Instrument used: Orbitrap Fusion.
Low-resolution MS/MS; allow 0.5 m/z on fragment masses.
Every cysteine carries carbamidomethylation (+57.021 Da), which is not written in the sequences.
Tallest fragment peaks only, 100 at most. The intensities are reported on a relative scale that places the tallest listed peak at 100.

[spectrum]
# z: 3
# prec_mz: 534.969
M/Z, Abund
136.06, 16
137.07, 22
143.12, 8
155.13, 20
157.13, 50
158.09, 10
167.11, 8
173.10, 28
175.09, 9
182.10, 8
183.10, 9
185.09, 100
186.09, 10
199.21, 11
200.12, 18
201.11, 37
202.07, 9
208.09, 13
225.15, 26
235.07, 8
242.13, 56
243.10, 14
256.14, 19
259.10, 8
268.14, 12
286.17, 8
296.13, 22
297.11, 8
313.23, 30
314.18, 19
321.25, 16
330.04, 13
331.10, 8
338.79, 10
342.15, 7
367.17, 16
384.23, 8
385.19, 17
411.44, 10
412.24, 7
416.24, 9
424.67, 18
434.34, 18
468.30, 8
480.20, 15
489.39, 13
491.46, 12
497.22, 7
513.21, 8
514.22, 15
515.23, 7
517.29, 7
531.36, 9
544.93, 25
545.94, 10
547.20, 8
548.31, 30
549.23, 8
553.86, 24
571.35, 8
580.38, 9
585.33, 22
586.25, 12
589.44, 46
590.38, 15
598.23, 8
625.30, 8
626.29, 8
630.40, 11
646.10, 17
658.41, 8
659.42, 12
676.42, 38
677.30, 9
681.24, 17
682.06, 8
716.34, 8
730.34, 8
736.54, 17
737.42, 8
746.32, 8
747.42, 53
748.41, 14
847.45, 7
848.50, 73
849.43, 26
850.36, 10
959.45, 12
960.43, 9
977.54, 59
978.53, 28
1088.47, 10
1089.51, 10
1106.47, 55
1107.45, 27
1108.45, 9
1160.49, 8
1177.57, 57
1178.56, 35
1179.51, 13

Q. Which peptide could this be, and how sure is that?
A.
1. IQALAEETAQNLK[Label:13C(6)15N(2)]R[Label:13C(6)15N(4)] (confidence 99%)

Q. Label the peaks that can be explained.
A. {"b3++": 157.13, "y1-H2O": 167.11, "y1": 185.09, "b2": 242.13, "b3-NH3": 296.13, "b3": 313.23, "y2": 321.25, "y5++": 338.79, "y7++": 424.67, "y3": 434.34, "y8++": 489.39, "b5": 497.22, "y4-NH3": 531.36, "y4": 548.31, "y4 M+1": 549.23, "y9++": 553.86, "b11++": 585.33, "y10++": 589.44, "y11++": 646.10, "y5-H2O": 658.41, "y5": 676.42, "y5 M+1": 677.30, "y6-NH3": 730.34, "y6": 747.42, "y6 M+1": 748.41, "y7": 848.50, "y7 M+1": 849.43, "y8": 977.54, "y8 M+1": 978.53, "y9": 1106.47, "y9 M+1": 1107.45, "y10": 1177.57, "y10 M+1": 1178.56}

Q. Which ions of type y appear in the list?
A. y1, y2, y3, y4, y5, y6, y7, y8, y9, y10 and y11.

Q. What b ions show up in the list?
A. b2, b3, b5 and b11.